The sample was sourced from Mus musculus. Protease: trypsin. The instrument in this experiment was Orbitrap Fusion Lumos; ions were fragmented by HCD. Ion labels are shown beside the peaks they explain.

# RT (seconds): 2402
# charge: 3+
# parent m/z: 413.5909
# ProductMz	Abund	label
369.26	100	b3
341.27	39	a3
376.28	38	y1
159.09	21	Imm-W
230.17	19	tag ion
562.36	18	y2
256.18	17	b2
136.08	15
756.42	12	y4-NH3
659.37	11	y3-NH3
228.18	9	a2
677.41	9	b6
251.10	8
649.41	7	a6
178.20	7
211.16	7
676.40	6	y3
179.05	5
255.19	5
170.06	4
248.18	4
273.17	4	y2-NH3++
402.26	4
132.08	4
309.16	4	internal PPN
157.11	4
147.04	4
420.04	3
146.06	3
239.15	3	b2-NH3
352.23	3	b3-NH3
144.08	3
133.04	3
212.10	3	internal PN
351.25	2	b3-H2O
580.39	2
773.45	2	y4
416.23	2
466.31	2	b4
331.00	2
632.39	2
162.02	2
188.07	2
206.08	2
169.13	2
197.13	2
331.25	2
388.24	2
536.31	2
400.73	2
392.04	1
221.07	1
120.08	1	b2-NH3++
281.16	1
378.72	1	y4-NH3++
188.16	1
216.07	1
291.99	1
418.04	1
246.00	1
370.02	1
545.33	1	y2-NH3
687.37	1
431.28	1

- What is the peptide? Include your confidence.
  1) RVLPPNWK[TMT6plex] | 99%

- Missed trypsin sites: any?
  After R1; 1 in total.

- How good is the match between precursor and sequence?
  The m/z calculates to 413.5905, so the error is +0.8 ppm.

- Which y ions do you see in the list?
  y1, y2, y3 and y4.